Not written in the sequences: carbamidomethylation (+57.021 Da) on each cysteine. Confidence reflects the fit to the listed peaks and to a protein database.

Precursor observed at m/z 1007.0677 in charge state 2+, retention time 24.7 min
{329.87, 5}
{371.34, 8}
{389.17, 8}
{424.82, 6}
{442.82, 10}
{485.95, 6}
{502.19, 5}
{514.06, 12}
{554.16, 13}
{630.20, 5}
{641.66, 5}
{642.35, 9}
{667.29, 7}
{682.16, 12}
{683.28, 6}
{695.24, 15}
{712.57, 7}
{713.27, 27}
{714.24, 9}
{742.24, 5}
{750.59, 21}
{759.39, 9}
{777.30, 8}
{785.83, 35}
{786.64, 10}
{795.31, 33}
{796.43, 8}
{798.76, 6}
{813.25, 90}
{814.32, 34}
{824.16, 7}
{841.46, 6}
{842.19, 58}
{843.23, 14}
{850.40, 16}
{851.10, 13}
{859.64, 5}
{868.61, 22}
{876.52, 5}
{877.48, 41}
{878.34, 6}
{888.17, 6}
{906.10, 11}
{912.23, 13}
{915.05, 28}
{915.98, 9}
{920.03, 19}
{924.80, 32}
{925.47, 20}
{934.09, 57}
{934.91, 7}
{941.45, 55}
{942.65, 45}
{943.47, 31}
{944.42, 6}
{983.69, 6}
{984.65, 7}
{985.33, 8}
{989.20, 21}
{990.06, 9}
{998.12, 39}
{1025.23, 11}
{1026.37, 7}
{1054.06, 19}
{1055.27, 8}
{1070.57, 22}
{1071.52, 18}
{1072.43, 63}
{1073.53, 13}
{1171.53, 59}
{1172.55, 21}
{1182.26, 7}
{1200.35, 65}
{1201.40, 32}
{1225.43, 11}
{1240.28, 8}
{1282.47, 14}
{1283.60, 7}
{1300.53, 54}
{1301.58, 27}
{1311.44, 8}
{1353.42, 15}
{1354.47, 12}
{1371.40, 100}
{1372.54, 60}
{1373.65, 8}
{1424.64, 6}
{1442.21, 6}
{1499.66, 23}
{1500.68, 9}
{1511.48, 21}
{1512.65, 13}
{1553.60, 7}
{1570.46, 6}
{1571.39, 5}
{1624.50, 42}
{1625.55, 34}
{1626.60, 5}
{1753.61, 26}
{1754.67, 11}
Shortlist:
- AIEEAKAETEKPTLIEIK | 99%
Mods: none
Molecular formula: C89H153N21O31
Mass error: +8.3 ppm
Backbone bonds with an ion: 14 of 17
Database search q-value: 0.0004
Protein match: Transketolase (C8U37_12017, A0A2T5ID67)
Location: 229-246
Organism: Trichococcus patagoniensis
Stretches of unproven order: A1-I2, P12-L14
Peak labels: 389.17 = y3; 502.19 = y4; 813.25 = y7; 941.45 = y8; 1070.57 = y9; 1171.53 = y10; 1300.53 = y11; 1371.40 = y12; 1499.66 = y13; 750.59 = y13²⁺; 785.83 = y14²⁺; 850.40 = y15²⁺; 915.05 = y16²⁺; 442.82 = b4; 514.06 = b5; 713.27 = b7; 842.19 = b8; 1072.43 = b10; 1200.35 = b11; 1511.48 = b14; 1624.50 = b15; 1753.61 = b16; 877.48 = b16²⁺; 934.09 = b17²⁺; 1282.47 = y11-H2O; 1553.60 = y14-NH3; 424.82 = b4-H2O; 695.24 = b7-H2O; 824.16 = b8-H2O; 1182.26 = b11-H2O; 485.95 = a5; 998.12 = precursor-H2O²⁺; 714.24 = b7+i; 814.32 = y7+i; 843.23 = b8+i; 1071.52 = y9+i; 1073.53 = b10+i; 1172.55 = y10+i; 1201.40 = b11+i; 1301.58 = y11+i; 1372.54 = y12+i; 1500.68 = y13+i; 1512.65 = b14+i; 1625.55 = b15+i; 1754.67 = b16+i

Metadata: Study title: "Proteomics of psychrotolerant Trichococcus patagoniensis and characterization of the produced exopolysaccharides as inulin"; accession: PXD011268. Source species: Trichococcus patagoniensis. Sample conditions: strain: DSM 18806T; material: cells; treatment: growth at 0 °C; extract: French press lysate, in-gel tryptic digest; fraction: gel slice b. Enzyme used for proteolysis: trypsin. The mass spectrometer used was LTQ Orbitrap, with CID as the fragmentation method. Fragment masses are of low resolution, good to about 0.5 m/z.